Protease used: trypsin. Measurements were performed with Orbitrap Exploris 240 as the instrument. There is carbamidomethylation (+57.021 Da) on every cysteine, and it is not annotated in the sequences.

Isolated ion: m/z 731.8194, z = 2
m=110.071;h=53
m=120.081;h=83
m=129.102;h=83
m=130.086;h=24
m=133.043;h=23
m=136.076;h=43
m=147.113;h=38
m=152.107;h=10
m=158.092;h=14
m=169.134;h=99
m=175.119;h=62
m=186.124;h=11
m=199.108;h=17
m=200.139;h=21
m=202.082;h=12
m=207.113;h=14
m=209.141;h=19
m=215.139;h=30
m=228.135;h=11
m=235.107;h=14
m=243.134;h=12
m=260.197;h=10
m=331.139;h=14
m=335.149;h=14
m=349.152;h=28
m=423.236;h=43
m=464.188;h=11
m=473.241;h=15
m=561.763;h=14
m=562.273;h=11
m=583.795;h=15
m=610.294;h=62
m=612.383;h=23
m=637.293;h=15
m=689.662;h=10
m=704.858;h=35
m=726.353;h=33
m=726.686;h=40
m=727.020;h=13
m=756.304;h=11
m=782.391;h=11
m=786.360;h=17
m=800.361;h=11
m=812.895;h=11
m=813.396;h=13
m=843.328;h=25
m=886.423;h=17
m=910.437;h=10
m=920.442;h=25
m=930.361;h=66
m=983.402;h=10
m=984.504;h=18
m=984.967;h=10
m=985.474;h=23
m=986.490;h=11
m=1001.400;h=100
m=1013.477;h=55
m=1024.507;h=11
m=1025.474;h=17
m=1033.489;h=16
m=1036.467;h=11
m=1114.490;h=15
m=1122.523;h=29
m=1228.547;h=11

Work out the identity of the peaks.
120.08 = immonium F; 133.04 = immonium C(cam); 136.08 = immonium Y; 158.09 = y1-NH3; 175.12 = y1; 207.11 = a2; 235.11 = b2; 331.14 = b3-H2O; 335.15 = y2; 349.15 = b3; 464.19 = y3; 756.30 = y5; 843.33 = y6; 930.36 = y7; 983.40 = y8-H2O; 1001.40 = y8; 1114.49 = y9; 1228.55 = y10

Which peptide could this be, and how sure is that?
FSNIASSYEECR (prob. 99%)